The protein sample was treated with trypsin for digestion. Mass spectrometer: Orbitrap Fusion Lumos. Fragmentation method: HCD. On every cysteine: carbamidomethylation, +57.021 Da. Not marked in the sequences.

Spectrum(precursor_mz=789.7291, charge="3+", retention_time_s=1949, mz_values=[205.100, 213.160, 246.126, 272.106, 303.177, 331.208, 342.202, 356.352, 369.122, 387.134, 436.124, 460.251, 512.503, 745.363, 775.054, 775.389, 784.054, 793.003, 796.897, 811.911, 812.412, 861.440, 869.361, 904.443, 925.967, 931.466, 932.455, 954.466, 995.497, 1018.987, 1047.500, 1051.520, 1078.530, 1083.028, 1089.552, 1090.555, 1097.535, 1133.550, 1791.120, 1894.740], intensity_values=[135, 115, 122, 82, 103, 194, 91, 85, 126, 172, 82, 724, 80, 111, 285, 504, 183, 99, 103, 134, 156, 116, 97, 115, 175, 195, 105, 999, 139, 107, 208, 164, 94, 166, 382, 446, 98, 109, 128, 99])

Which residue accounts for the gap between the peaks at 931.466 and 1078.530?
Observed difference: 147.064. Matching residue: phenylalanine (F). Residue mass: 147.068.

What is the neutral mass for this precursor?
2366.165 Da, the result of (m/z minus 1.00728) times 3.

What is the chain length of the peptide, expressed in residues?
It contains 20 residues.

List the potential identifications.
TMQREVSVFRTQESLDEGVR 0.99

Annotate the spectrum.
a2 (205.100), y3 (331.208), y4 (460.251), b6 (745.363), y7 (775.389), precursor-NH3 3+ (784.054), b13 2+ (796.897), y14 2+ (811.911), y14 2+ M+1 (812.412), y15 2+ (861.440), y8 (904.443), y16 2+ (925.967), b8 (931.466), b16 2+ (954.466), y17-NH3 2+ (995.497), b17 2+ (1018.987), b18 2+ (1047.500), b9 (1078.530), y10 (1133.550)

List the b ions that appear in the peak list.
b6, b8, b9, b13, b16, b17 and b18.